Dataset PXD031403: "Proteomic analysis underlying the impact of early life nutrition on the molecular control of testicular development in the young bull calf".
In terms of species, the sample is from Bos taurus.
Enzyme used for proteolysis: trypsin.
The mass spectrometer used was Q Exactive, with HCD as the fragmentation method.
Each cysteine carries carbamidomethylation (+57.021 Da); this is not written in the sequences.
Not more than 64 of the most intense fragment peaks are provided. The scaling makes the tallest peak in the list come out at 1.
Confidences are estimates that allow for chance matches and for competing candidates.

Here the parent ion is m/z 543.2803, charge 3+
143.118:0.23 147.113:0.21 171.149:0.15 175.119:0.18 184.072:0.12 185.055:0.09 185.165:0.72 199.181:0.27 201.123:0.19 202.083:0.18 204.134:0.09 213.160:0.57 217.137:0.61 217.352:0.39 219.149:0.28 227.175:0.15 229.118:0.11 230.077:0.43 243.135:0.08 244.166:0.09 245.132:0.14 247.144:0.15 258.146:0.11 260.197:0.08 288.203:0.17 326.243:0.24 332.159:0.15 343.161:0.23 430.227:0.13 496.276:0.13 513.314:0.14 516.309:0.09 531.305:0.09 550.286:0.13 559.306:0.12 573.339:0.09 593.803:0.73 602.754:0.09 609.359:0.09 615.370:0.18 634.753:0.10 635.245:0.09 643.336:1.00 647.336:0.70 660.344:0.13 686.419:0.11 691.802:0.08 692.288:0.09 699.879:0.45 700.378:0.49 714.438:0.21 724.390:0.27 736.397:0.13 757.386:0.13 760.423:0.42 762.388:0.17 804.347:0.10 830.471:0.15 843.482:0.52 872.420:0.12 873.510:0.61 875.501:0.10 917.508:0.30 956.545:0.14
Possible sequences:
1. NDIVSARPDEWLGR (confidence 99%)
Molecular formula: C70H110N22O23
Theoretical neutral mass: 1626.8114 Da
Precursor error: +4.7 ppm
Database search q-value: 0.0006
Species: Bos taurus
Stretches of unproven order: A6-R7, P8-D9, W11-G13
Assignments:
143.118:0.23(?) 147.113:0.21(?) 171.149:0.15(?) 175.119:0.18(y1) 184.072:0.12(?) 185.055:0.09(?) 185.165:0.72(?) 199.181:0.27(?) 201.123:0.19(?) 202.083:0.18(a2) 204.134:0.09(?) 213.160:0.57(?) 217.137:0.61(?) 217.352:0.39(?) 219.149:0.28(?) 227.175:0.15(?) 229.118:0.11(?) 230.077:0.43(b2) 243.135:0.08(?) 244.166:0.09(?) 245.132:0.14(?) 247.144:0.15(?) 258.146:0.11(int VSA) 260.197:0.08(?) 288.203:0.17(?) 326.243:0.24(?) 332.159:0.15(?) 343.161:0.23(b3) 430.227:0.13(?) 496.276:0.13(?) 513.314:0.14(?) 516.309:0.09(?) 531.305:0.09(y4) 550.286:0.13(y9²⁺) 559.306:0.12(?) 573.339:0.09(?) 593.803:0.73(y10²⁺) 602.754:0.09(?) 609.359:0.09(?) 615.370:0.18(?) 634.753:0.10(?) 635.245:0.09(?) 643.336:1.00(y11²⁺) 647.336:0.70(?) 660.344:0.13(y5) 686.419:0.11(?) 691.802:0.08(?) 692.288:0.09(?) 699.879:0.45(y12²⁺) 700.378:0.49(y12²⁺+i) 714.438:0.21(?) 724.390:0.27(?) 736.397:0.13(?) 757.386:0.13(y13²⁺) 760.423:0.42(?) 762.388:0.17(?) 804.347:0.10(?) 830.471:0.15(?) 843.482:0.52(?) 872.420:0.12(y7) 873.510:0.61(?) 875.501:0.10(?) 917.508:0.30(?) 956.545:0.14(?)
Likely interfering peptide: LVLLGESAVGK/2 at m/z 543.33, with 147.113 -> y1 | 204.134 -> y2 | 213.160 -> b2 | 326.243 -> b3 | 647.336 -> y7 | 760.423 -> y8 | 873.510 -> y9